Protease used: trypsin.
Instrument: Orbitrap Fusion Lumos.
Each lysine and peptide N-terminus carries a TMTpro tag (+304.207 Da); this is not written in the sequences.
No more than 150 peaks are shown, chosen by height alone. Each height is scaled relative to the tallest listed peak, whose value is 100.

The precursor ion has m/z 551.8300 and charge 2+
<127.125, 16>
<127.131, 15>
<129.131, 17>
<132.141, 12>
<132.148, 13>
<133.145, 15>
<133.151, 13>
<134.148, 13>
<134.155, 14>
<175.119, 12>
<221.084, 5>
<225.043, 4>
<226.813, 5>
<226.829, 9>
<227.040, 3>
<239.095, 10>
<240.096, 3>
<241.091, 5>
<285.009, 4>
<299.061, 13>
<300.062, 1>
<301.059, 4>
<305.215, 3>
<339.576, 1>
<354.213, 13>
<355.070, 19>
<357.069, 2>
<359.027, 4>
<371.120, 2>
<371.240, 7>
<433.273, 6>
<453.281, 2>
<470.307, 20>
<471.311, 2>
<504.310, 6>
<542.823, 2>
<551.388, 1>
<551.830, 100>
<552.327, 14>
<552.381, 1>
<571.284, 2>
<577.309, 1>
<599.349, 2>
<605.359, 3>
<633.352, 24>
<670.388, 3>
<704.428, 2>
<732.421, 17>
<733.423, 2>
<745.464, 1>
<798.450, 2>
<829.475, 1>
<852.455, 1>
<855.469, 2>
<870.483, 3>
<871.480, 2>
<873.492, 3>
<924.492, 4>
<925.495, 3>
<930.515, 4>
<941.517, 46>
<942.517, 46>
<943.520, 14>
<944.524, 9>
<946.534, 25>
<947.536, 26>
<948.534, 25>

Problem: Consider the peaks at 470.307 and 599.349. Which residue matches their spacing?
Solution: The interval measures 129.042 and matches glutamate (E), residue mass 129.043.

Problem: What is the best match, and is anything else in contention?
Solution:
  QAEVPVR, probability 0.99

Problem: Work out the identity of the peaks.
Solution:
* 175.119 = y1
* 371.240 = y3
* 470.307 = y4
* 599.349 = y5
* 670.388 = y6
* 433.273 = b1
* 504.310 = b2
* 633.352 = b3
* 732.421 = b4
* 829.475 = b5
* 354.213 = y3-NH3
* 453.281 = y4-NH3
* 605.359 = a3
* 704.428 = a4
* 542.823 = parent-H2O++
* 551.830 = parent++
* 305.215 = whole tag
* 127.125 = reporter
* 127.131 = reporter
* 129.131 = reporter
* 132.141 = reporter
* 132.148 = reporter
* 133.145 = reporter
* 133.151 = reporter
* 134.148 = reporter
* 134.155 = reporter
* 471.311 = y4 M+1
* 552.327 = parent++ M+1
* 733.423 = b4 M+1

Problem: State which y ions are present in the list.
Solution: y1, y3, y4, y5 and y6.

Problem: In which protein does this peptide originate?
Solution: Uncharacterized protein (Bd3040, Q6MIV6), residues 43 to 49.

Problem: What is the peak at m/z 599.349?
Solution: m/z 599.349 is assigned as y5, that is, the last 5 residues (EVPVR), charge 1+.